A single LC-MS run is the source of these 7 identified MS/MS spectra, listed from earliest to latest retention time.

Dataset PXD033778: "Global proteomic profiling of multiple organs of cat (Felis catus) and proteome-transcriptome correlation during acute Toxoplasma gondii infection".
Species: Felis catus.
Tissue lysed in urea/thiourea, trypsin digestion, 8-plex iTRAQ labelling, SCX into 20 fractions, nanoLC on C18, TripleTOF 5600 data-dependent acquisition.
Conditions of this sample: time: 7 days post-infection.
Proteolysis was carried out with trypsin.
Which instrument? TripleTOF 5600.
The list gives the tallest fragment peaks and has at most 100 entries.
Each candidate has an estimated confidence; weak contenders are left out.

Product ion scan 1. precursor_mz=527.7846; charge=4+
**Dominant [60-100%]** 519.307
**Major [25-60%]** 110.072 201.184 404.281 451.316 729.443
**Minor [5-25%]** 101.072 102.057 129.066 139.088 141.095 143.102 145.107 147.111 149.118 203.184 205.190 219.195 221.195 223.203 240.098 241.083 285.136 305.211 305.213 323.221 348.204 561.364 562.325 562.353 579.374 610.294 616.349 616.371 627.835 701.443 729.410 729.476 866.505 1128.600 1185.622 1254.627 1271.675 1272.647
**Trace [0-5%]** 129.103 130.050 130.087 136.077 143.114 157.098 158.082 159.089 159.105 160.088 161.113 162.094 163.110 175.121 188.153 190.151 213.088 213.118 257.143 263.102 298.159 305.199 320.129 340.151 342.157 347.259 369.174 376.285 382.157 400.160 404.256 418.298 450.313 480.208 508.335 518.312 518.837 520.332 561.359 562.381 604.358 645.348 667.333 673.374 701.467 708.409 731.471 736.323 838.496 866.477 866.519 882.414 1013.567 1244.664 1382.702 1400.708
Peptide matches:
1. [+304.2054]-VDPLHFDGSQEQK[+304.2054], 99%
Peak labels: 101.072 = imm(Q), 110.072 = imm(H), 213.088 = int. DP, 263.102 = int. FD, 285.136 = int. HF, 305.211 = intact tag, 348.204 = int. PLH, 376.285 = a1, 400.160 = int. HFD, 404.281 = b1, 451.316 = y1, 519.307 = b2, 561.364 = y2-H2O, 562.353 = y2-NH3, 579.374 = y2, 610.294 = int. PLHFD, 616.371 = b3, 627.835 = b9-H2O(2+), 708.409 = y3, 729.443 = b4, 866.505 = b5, 1013.567 = b6, 1128.600 = b7, 1185.622 = b8, 1254.627 = b9-H2O, 1272.647 = b9, 1382.702 = b10-H2O, 1400.708 = b10

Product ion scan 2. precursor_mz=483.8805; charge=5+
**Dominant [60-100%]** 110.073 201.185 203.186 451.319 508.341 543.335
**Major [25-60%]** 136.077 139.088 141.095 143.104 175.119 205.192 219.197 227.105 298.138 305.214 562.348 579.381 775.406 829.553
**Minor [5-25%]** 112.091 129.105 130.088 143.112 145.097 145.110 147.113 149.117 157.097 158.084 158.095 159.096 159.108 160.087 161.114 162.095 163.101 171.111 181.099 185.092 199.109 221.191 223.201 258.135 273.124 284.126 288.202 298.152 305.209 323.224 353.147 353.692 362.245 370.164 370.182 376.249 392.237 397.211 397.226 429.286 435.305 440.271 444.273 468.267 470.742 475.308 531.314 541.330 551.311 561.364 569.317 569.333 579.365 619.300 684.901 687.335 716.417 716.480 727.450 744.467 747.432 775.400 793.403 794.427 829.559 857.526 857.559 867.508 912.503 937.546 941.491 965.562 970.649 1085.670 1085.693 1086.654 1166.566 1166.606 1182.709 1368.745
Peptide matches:
1. [+304.2054]-SRPVILDPADPTGNVAGK[+304.2054], 99%
Peak labels: 284.126 = int. DPA, 305.214 = intact tag, 392.237 = b1, 397.211 = int. LDPA, 429.286 = b5(2+), 451.319 = y1, 508.341 = y2, 531.314 = b2-NH3, 543.335 = b7(2+), 562.348 = y3-NH3, 579.381 = y3, 684.901 = b10(2+), 716.480 = a4, 727.450 = b4-NH3, 744.467 = b4, 829.559 = a5, 857.559 = b5, 970.649 = b6, 1085.670 = b7, 1182.709 = b8

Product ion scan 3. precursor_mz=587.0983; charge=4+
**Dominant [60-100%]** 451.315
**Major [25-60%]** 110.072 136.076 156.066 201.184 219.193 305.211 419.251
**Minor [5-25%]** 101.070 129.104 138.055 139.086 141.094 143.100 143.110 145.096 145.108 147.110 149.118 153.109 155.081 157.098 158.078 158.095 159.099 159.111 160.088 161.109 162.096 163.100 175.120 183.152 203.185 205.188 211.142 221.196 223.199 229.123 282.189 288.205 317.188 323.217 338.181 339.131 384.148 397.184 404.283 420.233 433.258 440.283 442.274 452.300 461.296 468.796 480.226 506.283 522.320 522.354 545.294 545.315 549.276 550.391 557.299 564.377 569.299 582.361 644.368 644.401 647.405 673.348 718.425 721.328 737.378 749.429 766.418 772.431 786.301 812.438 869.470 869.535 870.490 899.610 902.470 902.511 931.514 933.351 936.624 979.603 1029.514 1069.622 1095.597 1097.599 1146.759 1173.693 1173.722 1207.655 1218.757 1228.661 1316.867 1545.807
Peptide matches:
1. [+304.2054]-QAK[+304.2054]PLAVQEQVVEAAR, 90%
Peak labels: 101.070 = imm(Q), 158.095 = y1-NH3, 159.099 = y3(2+), 175.120 = y1, 305.211 = intact tag, 317.188 = y3, 545.294 = y5, 644.368 = y6, 772.431 = y7, 936.624 = b3, 1029.514 = y9, 1146.759 = b5, 1316.867 = b7

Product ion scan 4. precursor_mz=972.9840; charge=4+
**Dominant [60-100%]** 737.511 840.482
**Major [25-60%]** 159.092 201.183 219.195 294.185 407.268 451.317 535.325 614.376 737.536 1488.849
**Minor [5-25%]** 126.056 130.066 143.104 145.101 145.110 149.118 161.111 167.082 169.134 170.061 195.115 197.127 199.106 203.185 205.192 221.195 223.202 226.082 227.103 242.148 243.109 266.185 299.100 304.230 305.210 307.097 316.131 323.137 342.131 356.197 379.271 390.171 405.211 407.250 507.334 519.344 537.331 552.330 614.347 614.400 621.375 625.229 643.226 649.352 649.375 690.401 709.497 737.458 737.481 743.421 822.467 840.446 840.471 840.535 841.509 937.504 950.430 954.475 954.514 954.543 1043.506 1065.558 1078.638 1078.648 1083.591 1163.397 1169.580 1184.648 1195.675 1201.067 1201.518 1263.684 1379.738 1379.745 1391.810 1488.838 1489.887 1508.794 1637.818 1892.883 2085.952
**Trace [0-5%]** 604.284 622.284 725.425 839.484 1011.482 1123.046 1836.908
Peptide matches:
1. [+304.2054]-K[+304.2054]PEDWDEEM[+15.9949]DGEWEPPVIQNPEYK[+304.2054], 99%
Peak labels: 159.092 = imm(W), 305.210 = intact tag, 342.131 = int. PED, 451.317 = y1, 535.325 = int. PPVIQ, 614.376 = y2, 725.425 = y3-H2O, 737.511 = b1, 743.421 = y3, 822.467 = y4-H2O, 840.482 = y4, 937.504 = y5-NH3, 950.430 = b10(2+), 954.514 = y5, 1065.558 = y6-NH3, 1078.638 = b4, 1195.675 = y7, 1379.738 = b6, 1391.810 = y9, 1488.838 = y10, 1508.794 = b7, 1637.818 = b8, 2085.952 = b12

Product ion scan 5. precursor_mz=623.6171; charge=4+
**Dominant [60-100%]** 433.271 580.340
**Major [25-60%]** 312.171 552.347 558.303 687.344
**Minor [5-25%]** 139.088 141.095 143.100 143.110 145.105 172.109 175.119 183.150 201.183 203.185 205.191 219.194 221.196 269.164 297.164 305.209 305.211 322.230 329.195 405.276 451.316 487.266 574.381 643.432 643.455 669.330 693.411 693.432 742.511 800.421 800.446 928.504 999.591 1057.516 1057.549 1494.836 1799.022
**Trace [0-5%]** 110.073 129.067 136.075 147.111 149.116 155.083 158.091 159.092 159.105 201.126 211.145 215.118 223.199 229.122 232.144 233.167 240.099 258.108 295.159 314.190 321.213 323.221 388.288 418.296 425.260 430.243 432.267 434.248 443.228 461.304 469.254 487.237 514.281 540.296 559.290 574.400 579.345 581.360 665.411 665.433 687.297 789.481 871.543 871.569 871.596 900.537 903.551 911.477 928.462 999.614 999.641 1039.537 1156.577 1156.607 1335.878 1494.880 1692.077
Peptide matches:
1. [+304.2054]-QFIPIK[+304.2054]VEQIEAGTPGR, 99%
Peak labels: 129.067 = int. AG, 155.083 = int. PG, 158.091 = y1-NH3, 175.119 = y1, 183.150 = int. IP-CO, 211.145 = int. IP, 232.144 = y2, 240.099 = int. EQ-H2O, 258.108 = int. EQ, 305.211 = intact tag, 312.171 = y3-NH3, 329.195 = y3, 405.276 = a1, 430.243 = y4, 433.271 = b1, 469.254 = y5-H2O, 487.266 = y5, 540.296 = y6-H2O, 552.347 = a2, 558.303 = y6, 580.340 = b2, 665.433 = a3, 669.330 = y7-H2O, 687.344 = y7, 693.432 = b3, 742.511 = int. PIK[+304.2054]V, 789.481 = int. K[+304.2054]VEQ, 800.421 = y8, 903.551 = b5, 999.614 = int. PIK[+304.2054]VEQ, 1039.537 = y10-H2O, 1057.516 = y10, 1156.607 = y11, 1335.878 = b6, 1799.022 = y14

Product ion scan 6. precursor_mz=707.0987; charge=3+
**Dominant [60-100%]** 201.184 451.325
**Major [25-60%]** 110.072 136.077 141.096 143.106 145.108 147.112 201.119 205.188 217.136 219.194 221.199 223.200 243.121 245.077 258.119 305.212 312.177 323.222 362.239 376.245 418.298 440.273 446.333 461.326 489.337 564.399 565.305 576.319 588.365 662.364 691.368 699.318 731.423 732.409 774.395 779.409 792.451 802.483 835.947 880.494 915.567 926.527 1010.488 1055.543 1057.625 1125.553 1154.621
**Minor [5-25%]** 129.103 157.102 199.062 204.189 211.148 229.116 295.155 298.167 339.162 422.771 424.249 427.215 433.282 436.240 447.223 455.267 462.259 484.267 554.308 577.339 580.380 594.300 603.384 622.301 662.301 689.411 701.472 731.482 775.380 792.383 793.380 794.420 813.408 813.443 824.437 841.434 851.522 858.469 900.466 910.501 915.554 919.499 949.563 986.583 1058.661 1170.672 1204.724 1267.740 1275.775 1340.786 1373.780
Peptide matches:
1. [+304.2054]-AINQIAAALFTIHK[+304.2054], 90%
Peak labels: 110.072 = imm(H), 305.212 = intact tag, 376.245 = b1, 451.325 = y1, 489.337 = b2, 603.384 = b3, 701.472 = y3, 731.423 = b4, 915.554 = b6, 949.563 = y5, 986.583 = b7, 1057.625 = b8, 1204.724 = y8, 1275.775 = y9

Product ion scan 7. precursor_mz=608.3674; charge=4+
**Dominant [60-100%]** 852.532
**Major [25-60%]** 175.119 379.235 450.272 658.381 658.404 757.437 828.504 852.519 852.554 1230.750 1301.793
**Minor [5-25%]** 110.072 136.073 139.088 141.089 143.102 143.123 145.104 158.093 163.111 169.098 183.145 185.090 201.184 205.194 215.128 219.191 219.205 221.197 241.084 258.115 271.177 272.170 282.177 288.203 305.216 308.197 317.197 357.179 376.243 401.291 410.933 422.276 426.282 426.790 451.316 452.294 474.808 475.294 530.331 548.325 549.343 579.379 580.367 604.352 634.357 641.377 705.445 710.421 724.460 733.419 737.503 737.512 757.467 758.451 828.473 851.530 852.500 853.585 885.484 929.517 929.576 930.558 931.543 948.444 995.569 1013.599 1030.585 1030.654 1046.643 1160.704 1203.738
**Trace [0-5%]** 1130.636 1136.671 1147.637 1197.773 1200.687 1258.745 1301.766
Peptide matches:
1. [+304.2054]-K[+304.2054]DPPIAAVTTAVQELLR, 99%
Peak labels: 158.093 = y1-NH3, 175.119 = y1, 271.177 = y2-NH3, 288.203 = y2, 308.197 = int. PPI, 357.179 = int. VQE, 379.235 = y6(2+), 401.291 = y3, 450.272 = int. PPIAA, 475.294 = b3(2+), 530.331 = y4, 580.367 = b5(2+), 658.381 = y5, 737.512 = b1, 757.467 = y6, 828.504 = y7, 852.532 = b2, 1030.585 = y9, 1046.643 = b4, 1200.687 = y11, 1230.750 = b6, 1301.793 = b7